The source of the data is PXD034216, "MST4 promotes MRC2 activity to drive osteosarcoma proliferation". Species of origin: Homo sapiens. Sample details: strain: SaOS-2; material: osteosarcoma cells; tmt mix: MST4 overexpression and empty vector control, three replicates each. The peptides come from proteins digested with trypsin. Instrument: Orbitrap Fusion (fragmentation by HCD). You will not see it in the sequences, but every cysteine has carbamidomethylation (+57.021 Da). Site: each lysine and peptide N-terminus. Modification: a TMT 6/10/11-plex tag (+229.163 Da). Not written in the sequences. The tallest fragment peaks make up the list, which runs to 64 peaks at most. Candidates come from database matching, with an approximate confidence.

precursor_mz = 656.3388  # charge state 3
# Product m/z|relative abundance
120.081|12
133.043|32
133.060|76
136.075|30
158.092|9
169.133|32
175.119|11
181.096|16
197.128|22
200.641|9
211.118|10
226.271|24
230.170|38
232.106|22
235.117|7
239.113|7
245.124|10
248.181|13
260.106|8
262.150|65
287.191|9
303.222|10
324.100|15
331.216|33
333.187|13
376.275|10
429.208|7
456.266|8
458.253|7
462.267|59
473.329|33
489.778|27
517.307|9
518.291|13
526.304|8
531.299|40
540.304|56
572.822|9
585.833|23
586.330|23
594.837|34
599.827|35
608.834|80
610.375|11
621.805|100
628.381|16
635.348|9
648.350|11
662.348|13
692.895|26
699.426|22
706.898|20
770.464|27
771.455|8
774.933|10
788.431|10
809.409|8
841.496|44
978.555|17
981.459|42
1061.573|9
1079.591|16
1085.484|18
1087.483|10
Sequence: TPLSAAAHTHPVYCVN
Certainty: 99%
Calculated monoisotopic mass: 1965.9934 Da
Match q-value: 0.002
Observed mass: 1965.995 Da
Cleavage: one end was not made by the enzyme
Residues the ladder does not order: P2-S4, P11-V12, C14-V15
Assigned peaks: imm(C(cam)) at 133.043, y(1) at 133.060, imm(Y) at 136.075, internal PV-CO at 169.133, internal PV at 197.128, internal HT-CO at 211.118, tag ion at 230.170, internal HP at 235.117, internal HT at 239.113, internal CV at 260.106, a(1) at 303.222, internal YC at 324.100, b(1) at 331.216, b(8)++ at 489.778, b(9)-H2O++ at 531.299, b(9)++ at 540.304, b(10)-H2O++ at 599.827, b(10)++ at 608.834, b(4)-H2O at 610.375, b(4) at 628.381, b(11)-H2O++ at 648.350, b(5) at 699.426, b(12)++ at 706.898, b(6) at 770.464, b(13)++ at 788.431, b(7) at 841.496, b(8) at 978.555, b(9)-H2O at 1061.573, b(9) at 1079.591